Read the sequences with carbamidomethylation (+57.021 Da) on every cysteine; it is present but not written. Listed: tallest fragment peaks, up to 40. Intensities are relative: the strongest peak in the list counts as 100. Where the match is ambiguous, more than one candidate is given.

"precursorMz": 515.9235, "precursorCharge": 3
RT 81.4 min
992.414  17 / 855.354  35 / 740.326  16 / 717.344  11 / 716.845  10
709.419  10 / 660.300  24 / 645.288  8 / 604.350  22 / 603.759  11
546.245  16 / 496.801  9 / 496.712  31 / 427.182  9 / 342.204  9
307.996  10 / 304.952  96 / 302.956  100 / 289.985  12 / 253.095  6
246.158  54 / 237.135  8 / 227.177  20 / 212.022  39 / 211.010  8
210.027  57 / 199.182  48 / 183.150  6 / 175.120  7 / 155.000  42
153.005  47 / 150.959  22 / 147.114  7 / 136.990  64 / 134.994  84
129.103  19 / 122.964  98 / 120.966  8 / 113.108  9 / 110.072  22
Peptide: ILLDVHDSYEDAR
Certainty: 0.99
PTMs: none
Calculated monoisotopic mass: 1544.7471 Da
Mass error: +1.0 ppm
Share of listed intensity explained: 29%
Cleavages seen: 9 of 12
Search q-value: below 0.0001
Neutral mass: 1544.749 Da
Order not fixed by the main ion series: S8-D11
Ion assignments: 110.072 imm. H, 175.120 y1, 199.182 a2, 227.177 b2, 246.158 y2, 342.204 LLD internal, 496.712 y8²⁺, 546.245 y9²⁺, 603.759 y10²⁺, 660.300 y11²⁺, 716.845 y12²⁺, 717.344 y12²⁺ isotope, 740.326 y6, 855.354 y7, 992.414 y8

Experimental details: For digestion, trypsin was used. Spectrometer: Q Exactive.